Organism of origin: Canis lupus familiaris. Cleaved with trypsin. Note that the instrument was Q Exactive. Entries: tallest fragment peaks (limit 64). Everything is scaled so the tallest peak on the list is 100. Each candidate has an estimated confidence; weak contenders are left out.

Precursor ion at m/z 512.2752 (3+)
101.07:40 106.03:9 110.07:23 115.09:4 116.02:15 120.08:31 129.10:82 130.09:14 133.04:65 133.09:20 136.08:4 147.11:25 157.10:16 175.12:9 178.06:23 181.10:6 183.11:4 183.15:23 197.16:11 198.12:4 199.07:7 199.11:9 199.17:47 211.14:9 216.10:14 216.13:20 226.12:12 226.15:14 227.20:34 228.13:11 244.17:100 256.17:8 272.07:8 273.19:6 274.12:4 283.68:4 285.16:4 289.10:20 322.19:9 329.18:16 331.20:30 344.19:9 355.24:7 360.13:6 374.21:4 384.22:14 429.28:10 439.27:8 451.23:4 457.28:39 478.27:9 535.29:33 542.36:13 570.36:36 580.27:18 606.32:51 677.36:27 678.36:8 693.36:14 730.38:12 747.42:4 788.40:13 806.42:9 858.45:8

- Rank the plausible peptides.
  KSQLIC(cam)QAAGFSPK
Certainty: almost certain, 99%

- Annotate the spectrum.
  244.17 -> y(2) | 129.10 -> y(1)-H2O | 133.04 -> imm C(cam) | 606.32 -> y(6) | 101.07 -> imm Q | 457.28 -> b(4) | 570.36 -> b(5) | 535.29 -> y(5) | 120.08 -> imm F | 331.20 -> y(3) | 677.36 -> y(7) | 147.11 -> y(1) | 216.13 -> b(2) | 289.10 -> int C(cam)Q | 157.10 -> y(3)-H2O++ | 329.18 -> int SQL | 226.15 -> y(2)-H2O | 216.10 -> int SQ | 130.09 -> y(1)-NH3 | 788.40 -> y(8)-NH3 | 542.36 -> a(5) | 730.38 -> b(6) | 429.28 -> a(4) | 344.19 -> b(3) | 199.11 -> b(2)-NH3 | 478.27 -> y(4) | 858.45 -> b(7) | 439.27 -> b(4)-H2O | 355.24 -> int QLI | 360.13 -> int C(cam)QA | 198.12 -> b(2)-H2O | 274.12 -> int IC(cam)

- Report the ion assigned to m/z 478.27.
  m/z 478.27: y(4), the last 4 residues (FSPK), charge 1+.

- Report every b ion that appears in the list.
  b2, b3, b4, b5, b6 and b7.

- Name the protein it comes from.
  Ig-like domain-containing protein (A0A8C0Q5S7), residues 107 to 120 (not unique: other genes encoding it, 3).